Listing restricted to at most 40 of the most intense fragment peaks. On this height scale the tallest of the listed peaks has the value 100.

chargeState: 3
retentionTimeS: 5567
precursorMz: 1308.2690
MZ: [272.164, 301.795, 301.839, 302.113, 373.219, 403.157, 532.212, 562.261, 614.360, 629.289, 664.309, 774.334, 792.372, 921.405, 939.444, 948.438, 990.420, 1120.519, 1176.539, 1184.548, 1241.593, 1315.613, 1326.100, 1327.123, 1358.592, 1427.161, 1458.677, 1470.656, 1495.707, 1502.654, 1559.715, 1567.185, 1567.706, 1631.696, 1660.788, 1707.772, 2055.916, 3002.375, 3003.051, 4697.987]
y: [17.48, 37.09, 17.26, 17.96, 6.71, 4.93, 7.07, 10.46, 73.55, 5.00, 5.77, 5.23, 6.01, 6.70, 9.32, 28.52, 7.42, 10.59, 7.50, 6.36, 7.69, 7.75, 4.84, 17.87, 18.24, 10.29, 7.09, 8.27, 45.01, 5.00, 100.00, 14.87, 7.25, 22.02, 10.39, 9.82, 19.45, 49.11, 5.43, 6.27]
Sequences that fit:
1. FIWDTEESSLSM[Oxidation]IELAC[Carbamidomethyl]PHTPESGM[Oxidation]EALDQITPR (prob. 60%)
2. anything else (prob. 40%)
Measured neutral mass: 3921.785 Da
Identified fragments: 373.219 -> y3; 614.360 -> y5; 1559.715 -> y14; 1660.788 -> y15; 1184.548 -> y21(2+); 3002.375 -> y27; 562.261 -> b4; 792.372 -> b6; 921.405 -> b7; 1315.613 -> y12-H2O; 939.444 -> y17-NH3(2+); 774.334 -> b6-H2O; 990.420 -> b8-H2O; 1358.592 -> b24-H2O(2+); 302.113 -> int WD

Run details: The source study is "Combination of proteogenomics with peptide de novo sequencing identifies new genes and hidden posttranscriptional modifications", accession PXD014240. The sample was sourced from Sordaria macrospora. Sample details: strain: R19027 (wild type); genotype: wild type; genome: PRJNA391581; material: mycelium; time: 7 days; medium: BMM liquid medium; method: trypsin digestion, pH 8. Digestion enzyme: trypsin.